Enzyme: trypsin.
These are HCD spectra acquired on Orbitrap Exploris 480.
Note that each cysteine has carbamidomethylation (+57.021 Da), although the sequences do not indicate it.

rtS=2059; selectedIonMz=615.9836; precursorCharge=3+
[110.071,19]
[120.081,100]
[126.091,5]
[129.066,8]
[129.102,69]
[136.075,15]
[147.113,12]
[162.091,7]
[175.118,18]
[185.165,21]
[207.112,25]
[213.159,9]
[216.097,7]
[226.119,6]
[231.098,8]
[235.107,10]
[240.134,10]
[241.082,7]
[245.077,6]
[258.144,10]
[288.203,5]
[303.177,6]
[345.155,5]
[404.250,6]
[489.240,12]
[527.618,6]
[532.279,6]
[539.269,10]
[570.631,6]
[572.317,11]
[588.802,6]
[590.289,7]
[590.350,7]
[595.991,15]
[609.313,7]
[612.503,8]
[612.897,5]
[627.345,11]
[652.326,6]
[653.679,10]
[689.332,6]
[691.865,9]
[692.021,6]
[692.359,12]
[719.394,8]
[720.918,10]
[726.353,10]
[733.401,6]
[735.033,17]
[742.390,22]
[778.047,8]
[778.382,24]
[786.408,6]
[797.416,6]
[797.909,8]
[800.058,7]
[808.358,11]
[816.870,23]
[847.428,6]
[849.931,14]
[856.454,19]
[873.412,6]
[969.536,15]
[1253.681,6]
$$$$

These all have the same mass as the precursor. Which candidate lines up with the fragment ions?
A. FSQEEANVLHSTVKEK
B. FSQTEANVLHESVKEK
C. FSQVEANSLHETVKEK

The answer is B, FSQTEANVLHESVKEK. Count the b and y ions that match: 5 for A, 12 for B and 6 for C.

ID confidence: confident, 99%
Identified fragments: 120.081 = immonium F | 129.102 = y(1)-H2O+ | 207.112 = a(2)+ | 742.390 = y(13)++ | 856.454 = y(7)+ | 110.071 = immonium H | 969.536 = y(8)+ | 849.931 = y(15)++ | 147.113 = y(1)+ | 627.345 = y(11)++ | 235.107 = b(2)+ | 258.144 = y(2)-H2O+ | 691.865 = y(12)++ | 797.909 = y(14)-NH3++ | 719.394 = y(6)+ | 590.350 = y(5)+ | 404.250 = y(3)+ | 797.416 = y(14)-H2O++ | 1253.681 = y(11)+ | 345.155 = b(3)-H2O+